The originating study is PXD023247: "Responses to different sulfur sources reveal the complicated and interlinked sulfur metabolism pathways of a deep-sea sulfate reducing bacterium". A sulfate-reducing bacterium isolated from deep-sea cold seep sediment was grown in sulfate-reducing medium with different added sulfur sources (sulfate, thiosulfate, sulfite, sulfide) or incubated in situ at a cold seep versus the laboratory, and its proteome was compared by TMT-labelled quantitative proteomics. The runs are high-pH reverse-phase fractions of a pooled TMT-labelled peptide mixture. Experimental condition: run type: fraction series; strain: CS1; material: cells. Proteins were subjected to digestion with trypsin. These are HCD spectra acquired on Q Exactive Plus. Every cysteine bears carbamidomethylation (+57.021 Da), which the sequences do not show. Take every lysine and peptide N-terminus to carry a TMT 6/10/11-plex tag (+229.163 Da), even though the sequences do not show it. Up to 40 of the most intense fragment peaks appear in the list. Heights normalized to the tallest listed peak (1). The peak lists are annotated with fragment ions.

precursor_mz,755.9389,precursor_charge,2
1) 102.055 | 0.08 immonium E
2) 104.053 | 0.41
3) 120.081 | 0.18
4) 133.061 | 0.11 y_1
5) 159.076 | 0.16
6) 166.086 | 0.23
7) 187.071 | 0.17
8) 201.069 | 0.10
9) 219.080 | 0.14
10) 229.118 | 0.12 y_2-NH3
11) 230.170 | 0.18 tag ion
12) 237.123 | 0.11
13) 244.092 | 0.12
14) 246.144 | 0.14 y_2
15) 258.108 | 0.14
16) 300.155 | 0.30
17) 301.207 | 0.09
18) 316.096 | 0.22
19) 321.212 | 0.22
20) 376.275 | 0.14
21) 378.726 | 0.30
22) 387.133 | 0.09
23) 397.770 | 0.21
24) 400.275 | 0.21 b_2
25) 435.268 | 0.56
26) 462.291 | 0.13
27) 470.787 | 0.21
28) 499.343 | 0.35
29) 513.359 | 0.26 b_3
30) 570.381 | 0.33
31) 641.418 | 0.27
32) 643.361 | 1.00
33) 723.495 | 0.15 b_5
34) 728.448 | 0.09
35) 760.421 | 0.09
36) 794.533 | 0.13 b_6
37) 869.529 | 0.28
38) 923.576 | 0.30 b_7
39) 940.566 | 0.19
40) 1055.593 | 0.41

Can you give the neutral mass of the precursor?
Using (m/z − 1.00728) × 2, the mass is 1509.863 Da.

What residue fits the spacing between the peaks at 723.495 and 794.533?
The peaks are 71.038 apart, matching alanine (A) with residue mass 71.037.

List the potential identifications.
GLLPLAEVGGEIN
Assignment confidence: 0.99

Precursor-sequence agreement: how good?
The theoretical value, m/z 755.9376, yields a relative error of +1.8 ppm.

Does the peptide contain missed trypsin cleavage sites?
No, none.

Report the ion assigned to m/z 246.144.
m/z 246.144: y_2, the last 2 residues (IN), charge 1+.

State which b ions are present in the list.
b2, b3, b5, b6 and b7.